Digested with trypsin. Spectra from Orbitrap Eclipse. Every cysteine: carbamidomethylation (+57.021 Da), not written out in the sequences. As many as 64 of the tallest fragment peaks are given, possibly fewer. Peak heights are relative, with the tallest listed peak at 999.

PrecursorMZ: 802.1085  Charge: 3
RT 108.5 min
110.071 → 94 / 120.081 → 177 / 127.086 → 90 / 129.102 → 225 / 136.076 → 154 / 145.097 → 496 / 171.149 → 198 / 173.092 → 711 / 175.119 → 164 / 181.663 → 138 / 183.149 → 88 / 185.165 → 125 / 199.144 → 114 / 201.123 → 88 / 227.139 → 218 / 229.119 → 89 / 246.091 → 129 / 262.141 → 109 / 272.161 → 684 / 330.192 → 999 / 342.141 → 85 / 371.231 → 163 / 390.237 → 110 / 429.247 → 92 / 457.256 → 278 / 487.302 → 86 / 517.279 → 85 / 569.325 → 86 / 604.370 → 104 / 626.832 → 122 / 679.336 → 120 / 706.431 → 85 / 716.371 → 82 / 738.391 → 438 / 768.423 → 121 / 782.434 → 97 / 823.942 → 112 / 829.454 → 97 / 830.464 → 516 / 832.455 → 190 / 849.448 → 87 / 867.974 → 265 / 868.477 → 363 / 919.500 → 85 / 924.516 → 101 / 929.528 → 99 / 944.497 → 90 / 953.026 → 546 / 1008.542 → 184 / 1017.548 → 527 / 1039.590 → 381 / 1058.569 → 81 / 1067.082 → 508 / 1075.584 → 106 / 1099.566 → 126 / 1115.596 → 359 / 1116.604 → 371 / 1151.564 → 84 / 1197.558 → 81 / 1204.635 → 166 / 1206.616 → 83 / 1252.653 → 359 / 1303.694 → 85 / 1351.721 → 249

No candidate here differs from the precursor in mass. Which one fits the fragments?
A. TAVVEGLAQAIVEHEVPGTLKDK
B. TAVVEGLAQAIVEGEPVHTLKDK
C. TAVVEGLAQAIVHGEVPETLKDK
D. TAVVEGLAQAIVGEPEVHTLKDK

Pick C, TAVVEGLAQAIVHGEVPETLKDK. The number of matched b and y ions is 18 for A, 17 for B, 21 for C and 17 for D.

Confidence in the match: 0.99
Explained peaks:
262.141 y2+ +DK
390.237 y3+ +K
604.370 y5+ +TL
830.464 y7+ +PE
929.528 y8+ +V
1058.569 y9+ +E
1115.596 y10+ +G
1252.653 y11+ +H
626.832 y11++
1351.721 y12+ +V
768.423 y14++ +AI
832.455 y15++ +Q
867.974 y16++ +A
924.516 y17++ +L
953.026 y18++ +G
1017.548 y19++ +E
1067.082 y20++ +V
173.092 b2+ +TA
272.161 b3+ +V
371.231 b4+ +V
738.391 b15++
129.102 y1-H2O+
823.942 y15-NH3++
1008.542 y19-H2O++
145.097 a2+
171.149 int(VV-CO)
199.144 int(VV)
201.123 int(VE-CO)
229.119 int(VE)
110.071 H immonium
868.477 y16++ iso1
1116.604 y10+ iso1